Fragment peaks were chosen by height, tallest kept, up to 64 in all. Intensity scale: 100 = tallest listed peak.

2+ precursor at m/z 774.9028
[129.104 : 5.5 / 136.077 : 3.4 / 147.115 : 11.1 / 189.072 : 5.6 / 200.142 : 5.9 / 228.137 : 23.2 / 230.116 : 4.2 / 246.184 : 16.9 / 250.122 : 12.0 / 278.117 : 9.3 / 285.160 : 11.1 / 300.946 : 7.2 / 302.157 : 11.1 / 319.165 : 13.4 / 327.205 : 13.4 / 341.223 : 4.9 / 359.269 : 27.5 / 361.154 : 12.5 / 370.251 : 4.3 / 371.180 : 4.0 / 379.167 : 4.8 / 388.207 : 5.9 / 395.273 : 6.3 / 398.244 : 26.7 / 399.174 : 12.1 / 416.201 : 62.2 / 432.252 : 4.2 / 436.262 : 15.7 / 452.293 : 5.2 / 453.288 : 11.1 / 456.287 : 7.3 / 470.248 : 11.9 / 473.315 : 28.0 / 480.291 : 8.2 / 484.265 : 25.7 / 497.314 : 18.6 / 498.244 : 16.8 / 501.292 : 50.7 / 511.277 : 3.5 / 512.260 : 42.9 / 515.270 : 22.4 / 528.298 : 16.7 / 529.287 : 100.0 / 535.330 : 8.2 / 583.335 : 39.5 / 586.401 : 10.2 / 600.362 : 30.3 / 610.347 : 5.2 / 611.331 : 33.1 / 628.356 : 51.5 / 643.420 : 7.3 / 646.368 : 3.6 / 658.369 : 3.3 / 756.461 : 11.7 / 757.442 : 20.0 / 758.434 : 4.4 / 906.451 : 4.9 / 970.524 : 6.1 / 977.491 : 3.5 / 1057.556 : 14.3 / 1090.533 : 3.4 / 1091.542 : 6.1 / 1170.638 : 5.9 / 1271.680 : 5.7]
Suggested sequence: NYTISGNASLPHFK (90%)
Molecular formula: C70H105N19O21; Matched intensity: 21%; Precursor neutral mass: 1547.791 Da
Assignments:
- y1-H2O, 129.104
- Y immonium, 136.077
- y1, 147.115
- a2, 250.122
- b2, 278.117
- b3-H2O, 361.154
- b3, 379.167
- y4-NH3, 511.277
- y4, 528.298
- y10^2, 529.287
- y9, 970.524
- y10, 1057.556
- y11, 1170.638
- y12, 1271.680

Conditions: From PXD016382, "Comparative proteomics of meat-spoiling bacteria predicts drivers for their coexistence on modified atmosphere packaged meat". Sample conditions: material: bacterial cells; medium: meat simulation medium; time: exponential growth phase. The enzyme used for digestion was trypsin. MS2 spectra: HCD, acquired on Q Exactive HF-X.